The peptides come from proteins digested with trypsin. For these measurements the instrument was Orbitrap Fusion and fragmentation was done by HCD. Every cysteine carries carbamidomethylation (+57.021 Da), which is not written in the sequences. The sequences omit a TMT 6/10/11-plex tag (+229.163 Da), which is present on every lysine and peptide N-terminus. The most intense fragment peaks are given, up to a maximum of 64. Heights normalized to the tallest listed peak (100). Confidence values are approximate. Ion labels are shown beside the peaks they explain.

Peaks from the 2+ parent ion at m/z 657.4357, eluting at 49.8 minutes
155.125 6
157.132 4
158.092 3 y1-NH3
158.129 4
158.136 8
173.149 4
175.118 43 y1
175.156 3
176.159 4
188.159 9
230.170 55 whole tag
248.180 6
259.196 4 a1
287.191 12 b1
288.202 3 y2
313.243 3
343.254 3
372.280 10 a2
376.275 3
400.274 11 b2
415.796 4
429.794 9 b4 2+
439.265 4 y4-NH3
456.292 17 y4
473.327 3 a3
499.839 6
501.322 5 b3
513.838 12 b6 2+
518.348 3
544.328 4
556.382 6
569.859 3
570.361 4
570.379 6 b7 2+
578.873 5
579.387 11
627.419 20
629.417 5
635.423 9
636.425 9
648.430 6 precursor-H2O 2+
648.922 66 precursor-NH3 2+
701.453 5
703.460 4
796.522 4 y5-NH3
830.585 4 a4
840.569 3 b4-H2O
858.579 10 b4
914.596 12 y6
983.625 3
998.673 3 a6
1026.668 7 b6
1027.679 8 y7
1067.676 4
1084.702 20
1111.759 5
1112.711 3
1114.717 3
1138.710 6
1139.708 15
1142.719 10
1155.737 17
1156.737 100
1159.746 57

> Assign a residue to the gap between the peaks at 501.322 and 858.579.
Observed 357.257, residue mass 357.258, matched to lysine (K) with a TMT 6/10/11-plex tag.

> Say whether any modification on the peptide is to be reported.
Modifications to report: none.

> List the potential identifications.
GITKPAIR (prob. 99%)